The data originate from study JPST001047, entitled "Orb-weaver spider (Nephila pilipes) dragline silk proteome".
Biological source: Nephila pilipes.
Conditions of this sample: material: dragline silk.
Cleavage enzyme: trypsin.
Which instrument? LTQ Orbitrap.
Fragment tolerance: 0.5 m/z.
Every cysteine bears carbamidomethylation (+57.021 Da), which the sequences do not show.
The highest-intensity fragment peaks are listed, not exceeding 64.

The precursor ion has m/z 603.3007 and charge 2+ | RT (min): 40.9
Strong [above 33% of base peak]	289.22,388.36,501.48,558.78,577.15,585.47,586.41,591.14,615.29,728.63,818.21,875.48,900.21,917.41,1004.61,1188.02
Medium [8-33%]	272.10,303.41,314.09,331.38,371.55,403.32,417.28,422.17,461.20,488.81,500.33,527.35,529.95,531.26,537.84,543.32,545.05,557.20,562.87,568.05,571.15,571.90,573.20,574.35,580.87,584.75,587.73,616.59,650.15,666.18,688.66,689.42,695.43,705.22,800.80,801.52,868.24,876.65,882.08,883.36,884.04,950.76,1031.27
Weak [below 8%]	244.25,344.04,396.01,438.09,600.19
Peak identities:
* 289.22 = y2 +NR
* 388.36 = y3 +V
* 501.48 = y4 +L
* 615.29 = y5 +N
* 728.63 = y6 +L
* 875.48 = y7 +M(+15.99)
* 438.09 = y7²⁺
* 1004.61 = y8 +E
* 331.38 = b3 +SNE
* 591.14 = b5 +M(+15.99)L
* 705.22 = b6 +N
* 818.21 = b7 +L
* 917.41 = b8 +V
* 272.10 = y2-NH3
* 314.09 = b3-NH3
* 461.20 = b4-NH3
* 573.20 = b5-H2O
* 876.65 = y7 isotope
Proposed sequence: SNEM(+15.99)LNLVNR [near certain, 99%]
Modified residues: oxidation on M4
Molecular formula: C48H84N16O18S
Calculated mass: 1204.5870 Da
Precursor mass error: -0.1 ppm
Share of listed intensity explained: 43%
Bonds covered: 7 of 9
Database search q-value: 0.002
Protein: Major ampullate spidroin 3B variant 1 (MaSp3B1, A0A8X6QY90)
Termini: one end was not made by the enzyme
Stretches of unproven order: S1-N2, N9-R10